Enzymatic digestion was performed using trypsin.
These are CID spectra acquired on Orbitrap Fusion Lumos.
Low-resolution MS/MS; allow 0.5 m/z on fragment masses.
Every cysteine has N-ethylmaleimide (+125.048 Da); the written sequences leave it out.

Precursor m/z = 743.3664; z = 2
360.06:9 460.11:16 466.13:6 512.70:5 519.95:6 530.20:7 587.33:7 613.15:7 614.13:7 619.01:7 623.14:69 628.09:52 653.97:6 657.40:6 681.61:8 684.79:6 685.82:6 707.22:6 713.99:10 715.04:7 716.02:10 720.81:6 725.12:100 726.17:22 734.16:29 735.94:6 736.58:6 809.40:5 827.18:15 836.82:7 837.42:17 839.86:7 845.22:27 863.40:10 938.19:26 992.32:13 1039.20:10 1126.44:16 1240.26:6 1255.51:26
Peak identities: {"460.11": "y4", "623.14": "y5", "837.42": "y7", "938.19": "y8", "1039.20": "y9", "1126.44": "y10", "1255.51": "y11", "628.09": "y11 2+", "360.06": "b3", "863.40": "b8", "1240.26": "b11", "530.20": "b5-H2O", "845.22": "b8-H2O", "734.16": "precursor-H2O 2+"}
Peptide call: MVESTTTIYDVAR, probability 99%
PTMs: none
Share of listed intensity explained: 52%
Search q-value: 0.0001
Neutral mass: 1484.718 Da
Residues whose order the peaks leave open: M1-V2, T7-I8, D10-V11, A12-R13